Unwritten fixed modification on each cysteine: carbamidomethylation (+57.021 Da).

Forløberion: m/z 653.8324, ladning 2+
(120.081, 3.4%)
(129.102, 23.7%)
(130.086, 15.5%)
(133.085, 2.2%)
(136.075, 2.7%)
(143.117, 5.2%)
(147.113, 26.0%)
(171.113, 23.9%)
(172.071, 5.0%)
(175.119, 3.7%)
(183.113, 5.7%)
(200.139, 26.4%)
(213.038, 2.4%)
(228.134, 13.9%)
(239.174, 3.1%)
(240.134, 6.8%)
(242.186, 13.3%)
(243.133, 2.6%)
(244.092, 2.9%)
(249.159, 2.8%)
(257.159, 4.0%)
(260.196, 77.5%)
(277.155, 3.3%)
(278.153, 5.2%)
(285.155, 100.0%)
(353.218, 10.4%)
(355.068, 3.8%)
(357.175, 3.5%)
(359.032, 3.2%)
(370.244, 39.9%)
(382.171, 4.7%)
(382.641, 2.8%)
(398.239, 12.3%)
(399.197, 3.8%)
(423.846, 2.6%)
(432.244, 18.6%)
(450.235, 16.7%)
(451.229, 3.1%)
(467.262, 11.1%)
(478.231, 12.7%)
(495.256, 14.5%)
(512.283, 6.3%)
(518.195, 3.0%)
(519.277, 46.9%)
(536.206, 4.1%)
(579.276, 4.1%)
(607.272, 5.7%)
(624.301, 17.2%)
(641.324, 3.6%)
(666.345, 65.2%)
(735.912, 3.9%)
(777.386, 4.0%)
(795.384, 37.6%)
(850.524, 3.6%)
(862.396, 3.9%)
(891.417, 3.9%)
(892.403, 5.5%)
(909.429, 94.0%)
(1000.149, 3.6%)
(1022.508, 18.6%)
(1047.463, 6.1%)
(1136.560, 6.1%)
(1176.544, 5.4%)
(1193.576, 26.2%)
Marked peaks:
m/z 147.11: y(1) +K
m/z 260.20: y(2) +L
m/z 432.24: y(4) +GD
m/z 519.28: y(5) +S
m/z 666.35: y(6) +F
m/z 795.38: y(7) +E
m/z 909.43: y(8) +N
m/z 1022.51: y(9) +L
m/z 1136.56: y(10) +N
m/z 1193.58: y(11) +G
m/z 171.11: b(2) +IG
m/z 285.16: b(3) +N
m/z 398.24: b(4) +L
m/z 512.28: b(5) +N
m/z 641.32: b(6) +E
m/z 1047.46: b(10)
m/z 129.10: y(1)-H2O
m/z 130.09: y(1)-NH3
m/z 242.19: y(2)-H2O
m/z 891.42: y(8)-H2O
m/z 892.40: y(8)-NH3
m/z 1176.54: y(11)-NH3
m/z 495.26: b(5)-NH3
m/z 624.30: b(6)-NH3
m/z 143.12: a(2)
m/z 257.16: a(3)
m/z 370.24: a(4)
m/z 172.07: GN internal
m/z 200.14: NL-CO internal
m/z 228.13: NL internal
m/z 244.09: NE internal
m/z 357.18: LNE internal
m/z 399.20: GNLN internal
m/z 120.08: imm. F
Proposed peptide: IGNLNEFSGDLK - secure
Cleavages seen: 10 of 11; Protein: Transferrin receptor protein 2 (TFR2, Q9UP52); Position in protein: 654-665; Protein's organism: Homo sapiens; Observed mass: 1305.650 Da; Order taken from the database: G9-D10

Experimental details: Organism of origin: Homo sapiens. Peptide fragmentation: HCD.